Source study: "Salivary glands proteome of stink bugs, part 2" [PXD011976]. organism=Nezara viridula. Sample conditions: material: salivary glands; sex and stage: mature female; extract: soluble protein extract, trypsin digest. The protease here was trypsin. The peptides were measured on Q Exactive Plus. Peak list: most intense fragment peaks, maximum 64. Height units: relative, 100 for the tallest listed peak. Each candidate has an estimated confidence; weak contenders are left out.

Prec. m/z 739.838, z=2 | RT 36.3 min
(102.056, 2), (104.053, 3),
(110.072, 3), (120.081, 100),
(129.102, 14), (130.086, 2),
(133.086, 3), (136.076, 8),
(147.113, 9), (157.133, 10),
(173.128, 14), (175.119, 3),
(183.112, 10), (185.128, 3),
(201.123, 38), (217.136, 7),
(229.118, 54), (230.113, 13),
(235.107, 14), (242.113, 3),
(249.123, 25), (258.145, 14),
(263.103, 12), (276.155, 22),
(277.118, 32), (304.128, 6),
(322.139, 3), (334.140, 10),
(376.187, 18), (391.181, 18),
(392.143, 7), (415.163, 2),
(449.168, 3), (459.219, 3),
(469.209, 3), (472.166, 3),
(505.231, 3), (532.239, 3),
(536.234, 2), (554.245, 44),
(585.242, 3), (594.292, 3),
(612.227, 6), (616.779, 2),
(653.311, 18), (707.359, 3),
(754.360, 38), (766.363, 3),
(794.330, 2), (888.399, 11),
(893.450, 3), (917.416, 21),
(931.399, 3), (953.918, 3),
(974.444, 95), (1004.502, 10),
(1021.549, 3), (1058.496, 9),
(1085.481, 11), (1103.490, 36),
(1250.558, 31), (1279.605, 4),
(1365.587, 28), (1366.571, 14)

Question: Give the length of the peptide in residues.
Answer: 12 residues in total.

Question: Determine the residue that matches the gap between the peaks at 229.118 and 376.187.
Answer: Observed 147.069, residue mass 147.068, matched to phenylalanine (F).

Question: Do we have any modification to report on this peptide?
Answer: No modifications to list.

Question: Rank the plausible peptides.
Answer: {"IDFEGYTVYDEK": "99%"}

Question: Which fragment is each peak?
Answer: 147.113 -> y1 | 276.155 -> y2 | 391.181 -> y3 | 554.245 -> y4 | 653.311 -> y5 | 754.360 -> y6 | 917.416 -> y7 | 459.219 -> y7++ | 974.444 -> y8 | 1103.490 -> y9 | 1250.558 -> y10 | 1365.587 -> y11 | 229.118 -> b2 | 376.187 -> b3 | 505.231 -> b4 | 129.102 -> y1-H2O | 130.086 -> y1-NH3 | 258.145 -> y2-H2O | 536.234 -> y4-H2O | 1085.481 -> y9-H2O | 616.779 -> y10-H2O++ | 201.123 -> a2 | 235.107 -> internal DF-CO | 249.123 -> internal FE-CO | 263.103 -> internal DF | 277.118 -> internal FE | 304.128 -> internal GYT-H2O | 322.139 -> internal GYT | 334.140 -> internal FEG | 392.143 -> internal DFE | 449.168 -> internal DFEG | 102.056 -> immonium E | 120.081 -> immonium F | 136.076 -> immonium Y